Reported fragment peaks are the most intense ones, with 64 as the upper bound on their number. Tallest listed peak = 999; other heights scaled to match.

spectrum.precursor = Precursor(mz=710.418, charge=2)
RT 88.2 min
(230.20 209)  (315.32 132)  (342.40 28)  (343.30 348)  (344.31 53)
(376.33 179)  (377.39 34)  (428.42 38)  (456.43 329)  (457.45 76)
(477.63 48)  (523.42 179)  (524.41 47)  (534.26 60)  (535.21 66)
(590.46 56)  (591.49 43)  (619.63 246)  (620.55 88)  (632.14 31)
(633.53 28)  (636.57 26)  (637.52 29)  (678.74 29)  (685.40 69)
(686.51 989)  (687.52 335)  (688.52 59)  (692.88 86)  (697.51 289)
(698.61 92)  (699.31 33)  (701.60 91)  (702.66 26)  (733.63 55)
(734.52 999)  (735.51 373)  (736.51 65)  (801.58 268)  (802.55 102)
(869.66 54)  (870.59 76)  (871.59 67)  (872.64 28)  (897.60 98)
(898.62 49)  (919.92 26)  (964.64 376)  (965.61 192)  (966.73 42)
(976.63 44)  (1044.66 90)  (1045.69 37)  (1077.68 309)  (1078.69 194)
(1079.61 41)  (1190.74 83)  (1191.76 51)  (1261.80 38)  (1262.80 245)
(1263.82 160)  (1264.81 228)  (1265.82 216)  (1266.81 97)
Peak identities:
a1	315.32
b1	343.30
y1	376.33
y1 isotope	377.39
a2	428.42
b2	456.43
b2 isotope	457.45
y2	523.42
y2 isotope	524.41
b3	619.63
b3 isotope	620.55
y3	686.51
y3 isotope	687.52
parent-18^2	701.60
b4	734.52
b4 isotope	735.51
y4	801.58
y4 isotope	802.55
a5	869.66
b5	897.60
b5 isotope	898.62
y5	964.64
y5 isotope	965.61
b6	1044.66
b6 isotope	1045.69
y6	1077.68
y6 isotope	1078.69
Top candidate: [TMT6plex]-LLYDYFK[TMT6plex] [firm, 99%]

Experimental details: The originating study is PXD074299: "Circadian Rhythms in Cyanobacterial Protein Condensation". The sample under study is from Synechococcus elongatus PCC 7942 = FACHB-805. Recorded for this sample: strain: PCC 7942; time: dusk; extract: insoluble pellet fraction. Protease for the digest: trypsin. Instrument: Orbitrap Fusion Lumos (fragmentation by CID). Fragment masses are of low resolution, good to about 0.5 m/z.